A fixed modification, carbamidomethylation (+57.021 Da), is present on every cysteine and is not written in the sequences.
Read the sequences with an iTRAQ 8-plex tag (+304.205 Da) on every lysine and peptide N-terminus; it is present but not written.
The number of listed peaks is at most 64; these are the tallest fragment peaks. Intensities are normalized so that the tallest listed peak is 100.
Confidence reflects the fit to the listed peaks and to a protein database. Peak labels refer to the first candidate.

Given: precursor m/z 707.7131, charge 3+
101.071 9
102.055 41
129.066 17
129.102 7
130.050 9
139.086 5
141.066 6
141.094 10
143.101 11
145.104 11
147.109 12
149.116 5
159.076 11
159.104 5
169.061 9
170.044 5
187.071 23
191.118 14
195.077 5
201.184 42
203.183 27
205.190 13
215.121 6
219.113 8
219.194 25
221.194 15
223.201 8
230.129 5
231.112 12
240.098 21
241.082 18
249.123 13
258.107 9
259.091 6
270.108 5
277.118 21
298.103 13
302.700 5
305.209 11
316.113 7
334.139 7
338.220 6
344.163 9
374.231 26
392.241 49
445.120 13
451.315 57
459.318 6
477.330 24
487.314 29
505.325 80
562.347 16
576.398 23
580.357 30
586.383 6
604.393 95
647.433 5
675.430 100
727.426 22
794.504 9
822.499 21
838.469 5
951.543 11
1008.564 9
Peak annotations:
451.32 y1 +K
580.36 y2 +E
727.43 y3 +F
392.24 b1 +S
505.33 b2 +L
604.39 b3 +V
675.43 b4 +A
822.50 b5 +F
951.54 b6 +E
1008.56 b7 +G
562.35 y2-H2O
487.31 b2-H2O
586.38 b3-H2O
477.33 a2
576.40 a3
647.43 a4
794.50 a5
159.08 int. EG-CO
169.06 int. EG-H2O
187.07 int. EG
191.12 int. AF-CO
219.11 int. AF
240.10 int. EQ-H2O
241.08 int. EE-H2O
249.12 int. FE-CO
258.11 int. EQ
259.09 int. EE
277.12 int. FE
298.10 int. EGE-H2O
316.11 int. EGE
334.14 int. FEG
101.07 immonium Q
102.06 immonium E
305.21 intact tag
Best match: SLVAFEGEEQFEK (confident)
Modified residues: only the fixed ones | Elemental formula: C82[13C]14H149N21[15N]2O30 | Calculated monoisotopic mass: 2120.1251 Da | Error: -3.6 ppm | Intensity explained: 71% | Bond coverage: 10 of 12 | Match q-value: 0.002 | Observed mass: 2120.117 Da | Order taken from the database: E8-Q10

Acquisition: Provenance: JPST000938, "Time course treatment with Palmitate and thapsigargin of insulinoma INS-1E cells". Biological source: Rattus rattus. Sample details: material: INS-1E insulinoma cells; strain: INS-1E. enzyme=trypsin. Acquired on LTQ Orbitrap Velos with HCD.